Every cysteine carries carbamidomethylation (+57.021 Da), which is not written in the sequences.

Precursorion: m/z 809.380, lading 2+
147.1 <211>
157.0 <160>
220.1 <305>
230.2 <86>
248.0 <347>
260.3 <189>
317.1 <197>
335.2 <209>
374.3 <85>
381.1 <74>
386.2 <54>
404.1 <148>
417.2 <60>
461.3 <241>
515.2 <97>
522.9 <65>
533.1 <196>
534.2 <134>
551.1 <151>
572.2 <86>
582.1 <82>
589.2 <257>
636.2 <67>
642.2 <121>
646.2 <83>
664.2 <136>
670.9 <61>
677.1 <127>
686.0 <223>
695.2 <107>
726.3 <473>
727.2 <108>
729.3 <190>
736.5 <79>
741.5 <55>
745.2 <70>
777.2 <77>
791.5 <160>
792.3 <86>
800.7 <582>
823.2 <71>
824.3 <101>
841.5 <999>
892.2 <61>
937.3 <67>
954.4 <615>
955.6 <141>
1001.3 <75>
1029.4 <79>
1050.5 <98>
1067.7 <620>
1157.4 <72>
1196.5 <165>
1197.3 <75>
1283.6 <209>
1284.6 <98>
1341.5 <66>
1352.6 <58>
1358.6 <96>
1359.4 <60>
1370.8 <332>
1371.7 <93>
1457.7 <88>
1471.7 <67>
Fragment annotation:
  147.1 y1 +K
  260.3 y2 +L
  374.3 y3 +N
  461.3 y4 +S
  589.2 y5 +Q
  726.3 y6 +H
  841.5 y7 +D
  954.4 y8 +I
  1067.7 y9 +L
  1196.5 y10 +E
  1283.6 y11 +S
  1370.8 y12 +S
  686.0 y12++
  1457.7 y13 +S
  729.3 y13++
  248.0 b2 +CS
  335.2 b3 +S
  551.1 b5 +SE
  664.2 b6 +L
  777.2 b7 +I
  1029.4 b9 +DH
  515.2 b9++
  1157.4 b10 +Q
  1358.6 b12 +SN
  1471.7 b13 +L
  736.5 b13++
  572.2 y5-NH3
  824.3 y7-NH3
  1050.5 y9-NH3
  1352.6 y12-H2O
  230.2 b2-H2O
  317.1 b3-H2O
  404.1 b4-H2O
  533.1 b5-H2O
  646.2 b6-H2O
  1341.5 b12-NH3
  220.1 a2
  636.2 a6
  800.7 parent-H2O++
  727.2 y6 isotope
  955.6 y8 isotope
  1284.6 y11 isotope
  1359.4 b12 isotope
  1371.7 y12 isotope
Ranked matches: {"CSSSELIDHQSNLK": 0.99}
Formula: C65H108N20O26S; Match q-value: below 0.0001; Species: Homo sapiens; Stretches of unproven order: none

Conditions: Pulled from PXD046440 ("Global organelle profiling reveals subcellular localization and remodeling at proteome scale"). The study's record names Homo sapiens and Human coronavirus OC43. Sample details: strain: HEK293; material: cells. Proteins were cut into peptides with trypsin. Spectra were acquired by HCD fragmentation; the instrument was Orbitrap Fusion Lumos. MS2 resolution: low (0.5 m/z tolerance).